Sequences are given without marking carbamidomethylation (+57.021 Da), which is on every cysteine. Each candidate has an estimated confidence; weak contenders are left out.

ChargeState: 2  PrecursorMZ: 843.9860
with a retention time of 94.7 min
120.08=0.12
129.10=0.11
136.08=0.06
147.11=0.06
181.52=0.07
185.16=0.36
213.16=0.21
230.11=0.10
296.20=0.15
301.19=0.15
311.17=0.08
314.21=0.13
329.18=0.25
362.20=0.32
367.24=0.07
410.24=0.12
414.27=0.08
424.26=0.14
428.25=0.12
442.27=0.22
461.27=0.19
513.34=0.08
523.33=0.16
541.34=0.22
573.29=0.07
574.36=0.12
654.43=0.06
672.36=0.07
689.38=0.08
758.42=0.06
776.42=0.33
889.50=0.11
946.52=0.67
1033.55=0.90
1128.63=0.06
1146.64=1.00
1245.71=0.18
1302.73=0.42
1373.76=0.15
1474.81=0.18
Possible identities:
- VITAGVLSGISDIVSQK (0.99)
PTMs: none
Chemical formula: C74H131N19O25
Monoisotopic mass: 1685.9564 Da
Mass error: +0.6 ppm
Matched intensity: 90%
Bonds covered: 14 of 16
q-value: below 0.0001
Neutral mass: 1685.957 Da
Fragment matches:
1146.64 y11
1033.55 y10
946.52 y9
1302.73 y13
185.16 a2
776.42 y7
362.20 y3
329.18 int. TAGV
541.34 b6
442.27 b5
213.16 b2
461.27 y4
1245.71 y12
1474.81 y15
523.33 b6-H2O
296.20 b3-H2O
1373.76 y14
424.26 b5-H2O
314.21 b3
428.25 int. IVSQ
574.36 y5
889.50 y8
129.10 y1-H2O
230.11 int. TAG
414.27 a5
513.34 a6
689.38 y6
367.24 b4-H2O
672.36 y6-NH3
1128.63 y11-H2O
147.11 y1

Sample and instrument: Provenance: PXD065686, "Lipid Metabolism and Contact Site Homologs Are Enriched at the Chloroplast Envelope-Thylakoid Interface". Sample: Lathyrus oleraceus. Recorded for this sample: material: chloroplast membrane fraction; extract: sucrose gradient membrane fraction, in-gel tryptic digest. Peptides were generated by digestion with trypsin. Data were collected on Orbitrap Eclipse.